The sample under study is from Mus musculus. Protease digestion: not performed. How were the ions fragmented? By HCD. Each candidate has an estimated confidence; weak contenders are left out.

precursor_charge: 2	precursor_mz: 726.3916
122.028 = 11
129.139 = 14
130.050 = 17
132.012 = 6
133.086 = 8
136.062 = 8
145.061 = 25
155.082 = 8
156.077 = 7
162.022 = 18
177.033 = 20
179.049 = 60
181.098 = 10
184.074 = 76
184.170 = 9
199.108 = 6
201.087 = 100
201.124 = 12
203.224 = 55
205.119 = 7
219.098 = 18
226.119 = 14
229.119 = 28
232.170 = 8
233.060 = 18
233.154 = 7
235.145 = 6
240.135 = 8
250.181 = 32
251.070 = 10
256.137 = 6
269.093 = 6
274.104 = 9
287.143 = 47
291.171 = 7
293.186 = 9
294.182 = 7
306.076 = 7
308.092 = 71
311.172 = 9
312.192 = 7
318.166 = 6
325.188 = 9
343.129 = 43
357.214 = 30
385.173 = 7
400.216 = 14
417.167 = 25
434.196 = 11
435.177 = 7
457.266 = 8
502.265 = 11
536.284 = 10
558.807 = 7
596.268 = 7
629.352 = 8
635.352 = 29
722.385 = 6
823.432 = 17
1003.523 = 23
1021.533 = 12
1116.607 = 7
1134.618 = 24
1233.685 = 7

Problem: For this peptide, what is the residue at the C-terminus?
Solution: That is alanine (A).

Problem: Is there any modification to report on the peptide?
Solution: Yes. Modification list: cyclisation to pyroglutamate on the N-terminus.

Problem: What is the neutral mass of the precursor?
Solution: The calculation (m/z − 1.00728) × 2 returns 1450.769 Da.

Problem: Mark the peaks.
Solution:
- 219.098: y2 +EA
- 318.166: y3 +V
- 629.352: y6 +PTL
- 240.135: b2 +(-17.03)-QK
- 311.172: b3 +A
- 536.284: b5 +PQ
- 635.352: b6 +V
- 722.385: b7 +S
- 823.432: b8 +T
- 1021.533: b10 +PT
- 1134.618: b11 +L
- 1233.685: b12 +V
- 201.087: y2-18
- 1003.523: b10-18
- 502.265: b10-18^2
- 1116.607: b11-18
- 558.807: b11-18^2
- 294.182: int PTL-18
- 312.192: int PTL
- 325.188: int PQV

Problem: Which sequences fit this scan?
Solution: (-17.03)-QKAPQVSTPTLVEA
How sure: 0.99

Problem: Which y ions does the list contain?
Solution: y2, y3 and y6.

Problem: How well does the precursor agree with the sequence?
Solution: Theory gives m/z 726.3907; the error is then +1.3 ppm.